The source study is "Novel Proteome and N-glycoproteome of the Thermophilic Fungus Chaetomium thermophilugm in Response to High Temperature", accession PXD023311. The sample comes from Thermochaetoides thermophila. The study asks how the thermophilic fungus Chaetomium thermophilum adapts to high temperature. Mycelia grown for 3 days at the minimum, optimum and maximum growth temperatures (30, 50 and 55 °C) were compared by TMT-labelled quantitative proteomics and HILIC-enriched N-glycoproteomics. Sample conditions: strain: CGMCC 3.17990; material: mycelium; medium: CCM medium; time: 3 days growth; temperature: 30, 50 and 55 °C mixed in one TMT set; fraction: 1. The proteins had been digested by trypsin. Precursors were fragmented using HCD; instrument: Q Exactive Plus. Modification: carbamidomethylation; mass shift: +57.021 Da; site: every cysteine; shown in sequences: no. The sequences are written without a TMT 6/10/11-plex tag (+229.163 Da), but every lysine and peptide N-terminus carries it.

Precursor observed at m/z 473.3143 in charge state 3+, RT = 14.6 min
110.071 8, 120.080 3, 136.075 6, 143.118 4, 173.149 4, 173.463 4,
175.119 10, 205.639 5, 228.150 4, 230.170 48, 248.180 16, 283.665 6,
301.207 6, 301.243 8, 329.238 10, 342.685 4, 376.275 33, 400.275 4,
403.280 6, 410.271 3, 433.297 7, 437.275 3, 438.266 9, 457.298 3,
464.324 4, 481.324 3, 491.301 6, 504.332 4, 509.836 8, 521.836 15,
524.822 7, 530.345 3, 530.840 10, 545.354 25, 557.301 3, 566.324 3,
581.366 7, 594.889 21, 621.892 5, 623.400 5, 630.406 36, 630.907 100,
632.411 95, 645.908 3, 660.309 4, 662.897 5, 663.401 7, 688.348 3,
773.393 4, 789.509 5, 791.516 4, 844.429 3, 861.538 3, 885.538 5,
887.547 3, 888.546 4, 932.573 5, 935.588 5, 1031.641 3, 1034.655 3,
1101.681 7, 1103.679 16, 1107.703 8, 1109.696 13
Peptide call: VAGLKDK
Probability: 98%
Modified residues: only the fixed ones
Formula: C56[13C]12H119N12[15N]3O16
Theoretical neutral mass: 1416.9273 Da
Bond coverage: 5 of 6
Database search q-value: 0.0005
Taxon: Chaetomium thermophilum
Stretches of unproven order: L4-K5
What each peak is: {"376.275": "y1+", "491.301": "y2+", "481.324": "y4++", "509.836": "y5++", "545.354": "y6++", "329.238": "b1+", "400.275": "b2+", "457.298": "b3+", "464.324": "b5++", "521.836": "b6++", "301.243": "a1+", "230.170": "cleaved tag"}